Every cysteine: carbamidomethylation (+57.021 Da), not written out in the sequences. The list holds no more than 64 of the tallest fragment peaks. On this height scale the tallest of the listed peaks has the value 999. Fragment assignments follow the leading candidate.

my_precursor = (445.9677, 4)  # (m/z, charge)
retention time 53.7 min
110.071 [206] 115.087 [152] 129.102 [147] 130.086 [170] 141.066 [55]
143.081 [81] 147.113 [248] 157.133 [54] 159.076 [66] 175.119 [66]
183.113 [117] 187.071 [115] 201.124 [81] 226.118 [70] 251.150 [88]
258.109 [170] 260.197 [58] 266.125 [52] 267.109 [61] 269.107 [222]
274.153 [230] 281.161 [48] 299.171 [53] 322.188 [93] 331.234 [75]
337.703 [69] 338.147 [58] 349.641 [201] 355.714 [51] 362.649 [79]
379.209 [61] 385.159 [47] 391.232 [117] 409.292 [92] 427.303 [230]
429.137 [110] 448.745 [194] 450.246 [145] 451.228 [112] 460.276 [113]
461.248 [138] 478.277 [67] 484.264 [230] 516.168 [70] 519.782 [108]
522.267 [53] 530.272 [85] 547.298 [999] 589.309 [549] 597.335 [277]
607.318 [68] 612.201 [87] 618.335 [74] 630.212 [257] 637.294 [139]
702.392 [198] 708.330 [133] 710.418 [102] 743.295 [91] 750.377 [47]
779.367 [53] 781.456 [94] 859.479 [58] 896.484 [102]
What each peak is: 147.113 [y1], 260.197 [y2], 331.234 [y3], 460.276 [y4], 597.335 [y5], 299.171 [y5++], 710.418 [y6], 355.714 [y6++], 781.456 [y7], 391.232 [y7++], 896.484 [y8], 448.745 [y8++], 484.264 [y9++], 519.782 [y10++], 269.107 [b2], 429.137 [b3], 516.168 [b4], 630.212 [b5], 743.295 [b6], 129.102 [y1-H2O], 130.086 [y1-NH3], 612.201 [b5-H2O], 258.109 [int. AAD], 322.188 [int. ALH], 338.147 [int. HEA], 451.228 [int. ALHE], 110.071 [imm H]
Putative peptide: MHCSNLAADALHEAIK 99%
Mods: only the fixed ones; Matched intensity: 42%; Bond coverage: 14 of 15; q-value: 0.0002; Neutral mass: 1779.842 Da

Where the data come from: The protease here was trypsin. Measured on Orbitrap Exploris 480 (HCD).